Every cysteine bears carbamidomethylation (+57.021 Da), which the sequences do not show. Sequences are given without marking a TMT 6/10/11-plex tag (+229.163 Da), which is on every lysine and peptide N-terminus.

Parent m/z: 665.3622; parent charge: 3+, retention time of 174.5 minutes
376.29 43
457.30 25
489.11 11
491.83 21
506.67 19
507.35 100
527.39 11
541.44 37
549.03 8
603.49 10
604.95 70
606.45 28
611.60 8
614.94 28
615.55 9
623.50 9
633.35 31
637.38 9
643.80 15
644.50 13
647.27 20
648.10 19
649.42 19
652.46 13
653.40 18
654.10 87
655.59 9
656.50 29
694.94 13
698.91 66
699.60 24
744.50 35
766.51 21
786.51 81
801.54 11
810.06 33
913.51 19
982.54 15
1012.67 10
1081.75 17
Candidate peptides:
  MPSLQPVVM[Oxidation]CVMK (confidence 0.99)
PTMs: oxidation on M9
Chemical formula: C81[13C]8H154N18[15N]2O22S4
Bond coverage: 7 of 12
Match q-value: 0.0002
Taxon: Homo sapiens
Precursor neutral mass: 1993.065 Da
Peak annotations:
376.29 43 y1
457.30 25 y5^2
489.11 11 unknown
491.83 21 b7^2
506.67 19 unknown
507.35 100 y2
527.39 11 b3-H2O
541.44 37 b8^2
549.03 8 unknown
603.49 10 unknown
604.95 70 y8^2
606.45 28 y3
611.60 8 unknown
614.94 28 b9^2
615.55 9 unknown
623.50 9 unknown
633.35 31 unknown
637.38 9 unknown
643.80 15 unknown
644.50 13 unknown
647.27 20 unknown
648.10 19 unknown
649.42 19 unknown
652.46 13 unknown
653.40 18 unknown
654.10 87 unknown
655.59 9 unknown
656.50 29 unknown
694.94 13 b10^2
698.91 66 unknown
699.60 24 unknown
744.50 35 b11^2
766.51 21 y4
786.51 81 b5
801.54 11 unknown
810.06 33 b12^2
913.51 19 y5
982.54 15 b7
1012.67 10 y6
1081.75 17 b8

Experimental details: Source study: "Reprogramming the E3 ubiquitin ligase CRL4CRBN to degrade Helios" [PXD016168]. In terms of species, the sample is from Homo sapiens. Recorded for this sample: run type: fraction series; strain: Jurkat; material: cells; health: T-cell acute lymphoblastic leukemia cell line; time: 4 hours; tmt channels: vehicle (DMSO) x3, ALV1 1 µM, ALV2 1 µM; fraction: 16. The enzyme used for digestion was trypsin. Fragment spectra were generated by CID and measured on Orbitrap Fusion Lumos. Low-resolution MS/MS; allow 0.5 m/z on fragment masses.